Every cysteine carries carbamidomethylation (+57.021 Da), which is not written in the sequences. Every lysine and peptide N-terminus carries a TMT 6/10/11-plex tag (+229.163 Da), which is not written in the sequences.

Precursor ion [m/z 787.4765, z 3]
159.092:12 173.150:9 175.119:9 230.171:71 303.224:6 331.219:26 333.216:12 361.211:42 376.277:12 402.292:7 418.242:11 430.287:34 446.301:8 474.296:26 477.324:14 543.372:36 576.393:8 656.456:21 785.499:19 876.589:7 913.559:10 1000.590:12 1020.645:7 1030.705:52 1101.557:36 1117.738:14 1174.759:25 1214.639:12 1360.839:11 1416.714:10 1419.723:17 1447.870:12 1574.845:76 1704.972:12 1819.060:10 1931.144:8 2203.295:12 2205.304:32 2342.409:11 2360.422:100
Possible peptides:
1. TVIIEQSWGSPKVTK | 0.99
Elemental formula: C100[13C]12H185N22[15N]3O29
Precursor mass error: -0.3 ppm
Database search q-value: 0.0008
Protein: 60 kDa heat shock protein, mitochondrial (HSPD1, P10809)
Location: 61-75
Organism: Homo sapiens
Stretches of unproven order: P11-K12
Assigned peaks: imm. W 159.092, cleaved tag 230.171, a1 303.224, b1 331.219, y1 376.277, a2 402.292, b2 430.287, y2 477.324, b3 543.372, y3 576.393, b4 656.456, b5 785.499, b6 913.559, b7 1000.590, y5 1030.705, y6 1117.738, y7 1174.759, y8 1360.839, y9 1447.870, y11 1704.972, y13 1931.144, p 2360.422

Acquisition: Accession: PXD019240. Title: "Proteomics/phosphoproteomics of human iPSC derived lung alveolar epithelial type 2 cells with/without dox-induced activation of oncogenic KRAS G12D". Species: Homo sapiens. Sample details: strain: iPSC line with NKX2-1 GFP and SFTPC tdTomato reporters; material: iPSC-derived alveolar epithelial type 2 cells; genotype: doxycycline-inducible KRAS G12D in AAVS1; extract: whole proteome; tmt mix: doxycycline vs vehicle. Digest: trypsin. Mass spectrometer used: Q Exactive HF-X. Fragment m/z values are singly charged equivalents where a charge could be assigned, and as recorded otherwise.